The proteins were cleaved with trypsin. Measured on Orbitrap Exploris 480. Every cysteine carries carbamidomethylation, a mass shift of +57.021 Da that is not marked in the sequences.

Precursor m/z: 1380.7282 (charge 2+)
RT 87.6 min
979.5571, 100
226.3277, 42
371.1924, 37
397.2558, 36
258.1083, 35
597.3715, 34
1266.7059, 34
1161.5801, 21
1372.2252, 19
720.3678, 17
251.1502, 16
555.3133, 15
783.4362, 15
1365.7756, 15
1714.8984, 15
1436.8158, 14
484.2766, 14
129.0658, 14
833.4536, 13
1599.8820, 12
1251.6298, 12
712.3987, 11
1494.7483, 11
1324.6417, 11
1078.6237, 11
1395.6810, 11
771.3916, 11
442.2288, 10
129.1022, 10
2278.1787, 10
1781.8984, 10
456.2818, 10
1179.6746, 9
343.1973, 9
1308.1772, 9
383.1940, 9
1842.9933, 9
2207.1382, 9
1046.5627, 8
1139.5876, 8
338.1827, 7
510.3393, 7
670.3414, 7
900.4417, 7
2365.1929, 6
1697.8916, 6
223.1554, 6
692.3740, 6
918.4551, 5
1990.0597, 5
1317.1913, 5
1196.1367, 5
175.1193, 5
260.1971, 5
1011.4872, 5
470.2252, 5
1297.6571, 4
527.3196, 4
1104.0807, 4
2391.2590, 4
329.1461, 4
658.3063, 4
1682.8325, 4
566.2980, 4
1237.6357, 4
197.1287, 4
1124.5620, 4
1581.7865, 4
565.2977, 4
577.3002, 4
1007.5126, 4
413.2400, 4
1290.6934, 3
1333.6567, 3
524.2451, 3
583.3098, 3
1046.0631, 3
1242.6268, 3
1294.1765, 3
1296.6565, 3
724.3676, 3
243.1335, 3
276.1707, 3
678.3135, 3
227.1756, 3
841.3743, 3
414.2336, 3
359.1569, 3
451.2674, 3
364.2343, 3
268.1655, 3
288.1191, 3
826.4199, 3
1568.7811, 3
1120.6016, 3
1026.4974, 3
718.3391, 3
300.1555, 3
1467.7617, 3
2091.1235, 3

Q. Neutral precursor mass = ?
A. Neutral mass: 2759.442 Da; formula: (m/z − 1.00728) × 2.

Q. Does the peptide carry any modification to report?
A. No, there is none to report.

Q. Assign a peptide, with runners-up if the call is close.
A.
- GAEILADTFKDYAVSTVPVADSLHLK | 99%

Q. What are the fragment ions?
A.
260.1971 y2
397.2558 y3
510.3393 y4
597.3715 y5
712.3987 y6
783.4362 y7
979.5571 y9
1078.6237 y10
1179.6746 y11
1266.7059 y12
1365.7756 y13
1436.8158 y14
1599.8820 y15
1714.8984 y16
1842.9933 y17
1990.0597 y18
2091.1235 y19
1046.0631 y19++
129.0658 b2
258.1083 b3
371.1924 b4
484.2766 b5
555.3133 b6
670.3414 b7
771.3916 b8
918.4551 b9
1161.5801 b11
1324.6417 b12
1395.6810 b13
1494.7483 b14
1581.7865 b15
1682.8325 b16
1781.8984 b17
129.1022 y1-H2O
1308.1772 y24-NH3++
900.4417 b9-H2O
1242.6268 b24-NH3++
343.1973 a4
456.2818 a5
527.3196 a6
1372.2252 prec-NH3++
197.1287 internal VP
223.1554 internal LH-CO
227.1756 internal IL
243.1335 internal EI
251.1502 internal LH
268.1655 internal PVA
276.1707 internal FK
288.1191 internal ADT
300.1555 internal LAD
338.1827 internal SLH
364.2343 internal LHL
383.1940 internal PVAD
413.2400 internal ILAD
451.2674 internal SLHL
470.2252 internal PVADS
583.3098 internal PVADSL
1046.5627 y19++ iso1

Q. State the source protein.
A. N(G),N(G)-dimethylarginine dimethylaminohydrolase 1 (Ddah1, O08557), residues 150 to 175.